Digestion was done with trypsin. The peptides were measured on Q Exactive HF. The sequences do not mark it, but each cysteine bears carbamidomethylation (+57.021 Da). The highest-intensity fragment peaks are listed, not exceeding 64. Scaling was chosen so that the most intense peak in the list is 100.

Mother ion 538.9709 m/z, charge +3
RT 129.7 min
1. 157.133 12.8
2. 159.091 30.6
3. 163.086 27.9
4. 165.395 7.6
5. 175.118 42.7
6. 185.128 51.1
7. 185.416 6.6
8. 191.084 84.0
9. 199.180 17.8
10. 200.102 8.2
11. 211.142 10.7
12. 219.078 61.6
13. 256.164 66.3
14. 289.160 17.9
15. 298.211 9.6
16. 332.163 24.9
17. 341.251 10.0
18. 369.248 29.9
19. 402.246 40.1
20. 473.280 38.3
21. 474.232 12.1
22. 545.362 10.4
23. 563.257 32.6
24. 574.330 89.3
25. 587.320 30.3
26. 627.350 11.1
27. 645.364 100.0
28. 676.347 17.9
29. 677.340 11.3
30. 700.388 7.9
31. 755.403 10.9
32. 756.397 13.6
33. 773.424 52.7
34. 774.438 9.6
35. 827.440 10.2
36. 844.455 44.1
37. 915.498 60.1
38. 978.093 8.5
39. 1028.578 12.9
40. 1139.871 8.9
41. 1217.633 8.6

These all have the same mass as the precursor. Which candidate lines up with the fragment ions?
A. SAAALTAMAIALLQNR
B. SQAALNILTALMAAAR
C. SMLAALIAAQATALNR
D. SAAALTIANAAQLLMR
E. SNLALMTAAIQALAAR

C - SMLAALIAAQATALNR. b and y ions matched in the spectrum: 2 for A, 1 for B, 14 for C, 1 for D and 1 for E.

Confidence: 0.99
Fragment annotation: 645.364 = y6, 574.330 = y5, 191.084 = a2, 256.164 = int(LAA), 219.078 = b2, 915.498 = y9, 773.424 = y7, 185.128 = int(LA), 844.455 = y8, 175.118 = y1, 402.246 = y3, 473.280 = y4, 587.320 = b6, 369.248 = int(LAAL), 332.163 = b3, 289.160 = y2, 756.397 = y7-NH3, 1028.578 = y10, 157.133 = int(LA-CO), 474.232 = b5, 627.350 = y6-H2O, 755.403 = y7-H2O, 827.440 = y8-NH3, 298.211 = int(ALI), 200.102 = int(AQ)